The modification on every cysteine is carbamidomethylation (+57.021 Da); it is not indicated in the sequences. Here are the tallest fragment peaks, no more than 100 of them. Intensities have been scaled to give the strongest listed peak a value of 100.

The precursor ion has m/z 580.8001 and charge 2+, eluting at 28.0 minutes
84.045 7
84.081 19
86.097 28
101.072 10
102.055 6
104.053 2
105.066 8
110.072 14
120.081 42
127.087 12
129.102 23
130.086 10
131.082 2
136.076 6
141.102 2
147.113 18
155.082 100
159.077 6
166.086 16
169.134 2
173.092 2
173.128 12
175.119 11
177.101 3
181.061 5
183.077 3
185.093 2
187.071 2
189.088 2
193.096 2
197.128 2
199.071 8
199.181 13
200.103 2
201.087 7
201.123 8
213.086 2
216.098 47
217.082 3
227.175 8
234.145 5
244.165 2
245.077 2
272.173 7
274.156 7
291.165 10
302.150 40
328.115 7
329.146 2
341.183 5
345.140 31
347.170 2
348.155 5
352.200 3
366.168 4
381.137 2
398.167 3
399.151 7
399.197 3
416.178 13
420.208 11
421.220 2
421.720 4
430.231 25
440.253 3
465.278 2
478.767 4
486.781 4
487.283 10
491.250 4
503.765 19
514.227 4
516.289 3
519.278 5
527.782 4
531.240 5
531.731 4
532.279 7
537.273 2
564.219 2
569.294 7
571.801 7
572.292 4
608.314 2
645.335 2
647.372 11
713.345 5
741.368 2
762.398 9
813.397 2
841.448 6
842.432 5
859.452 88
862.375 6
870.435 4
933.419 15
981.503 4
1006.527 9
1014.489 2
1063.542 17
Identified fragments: y1 +K (147.11); y2 +S (234.15); y3 +G (291.17); y4 +E (420.21); y5 +V (519.28); y6 +K (647.37); y7 +D (762.40); y8 +P (859.45); y8(2+) (430.23); y9 +F (1006.53); y9(2+) (503.77); y10 +G (1063.54); y10(2+) (532.28); b2 +PG (155.08); b3 +F (302.15); b5 +PD (514.23); b8 +KVE (870.44); b10 +GS (1014.49); y1-H2O (129.10); y1-NH3 (130.09); y8-H2O (841.45); y8-NH3 (842.43); y8-H2O(2+) (421.22); y8-NH3(2+) (421.72); a2 (127.09); a3 (274.16); precursor-H2O(2+) (571.80); precursor-NH3(2+) (572.29); int(EG-CO) (159.08); int(PD-CO) (185.09); int(EG) (187.07); int(PD) (213.09); int(PDK) (341.18); int(PDKV) (440.25); int(PDKVE) (569.29); immonium E-H2O (84.05); immonium K-NH3 (84.08); immonium E (102.06); immonium F (120.08)
Sequence: PGFPDKVEGSK
How sure: 99%
Molecular formula: C52H81N13O17
Theoretical neutral mass: 1159.5873 Da
Precursor mass error: -1.5 ppm
Observed mass: 1159.586 Da
Order not shown by the fragments: none

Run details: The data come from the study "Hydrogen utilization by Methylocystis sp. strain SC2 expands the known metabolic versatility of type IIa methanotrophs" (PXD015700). The material is from Methylocystis hydrogenophila. Enzyme: trypsin. Acquisition instrument: Q Exactive.